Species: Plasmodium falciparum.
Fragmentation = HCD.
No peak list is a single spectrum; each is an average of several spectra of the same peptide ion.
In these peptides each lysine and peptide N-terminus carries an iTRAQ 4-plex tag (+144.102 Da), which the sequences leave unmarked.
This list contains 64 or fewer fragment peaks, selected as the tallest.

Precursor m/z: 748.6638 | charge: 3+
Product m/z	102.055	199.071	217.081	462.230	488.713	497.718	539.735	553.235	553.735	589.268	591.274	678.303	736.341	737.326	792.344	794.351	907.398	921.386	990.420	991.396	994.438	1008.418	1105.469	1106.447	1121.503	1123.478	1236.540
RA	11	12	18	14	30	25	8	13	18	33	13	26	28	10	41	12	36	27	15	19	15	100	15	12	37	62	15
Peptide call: NSENFGNSEISENSESAER (confidence 0.99)
Calculated mass: 2242.9696 Da | Matched intensity: 80% | Bond coverage: 11 of 18
Peak identities:
462.230: y4
591.274: y5
678.303: y6
792.344: y7
921.386: y8
1008.418: y9
1121.503: y10
589.268: b4
736.341: b5
907.398: b7
994.438: b8
1123.478: b9
990.420: y9-18
991.396: y9-17
1105.469: b9-18
1106.447: b9-17
199.071: internal SE-18
217.081: internal SE
102.055: Imm-E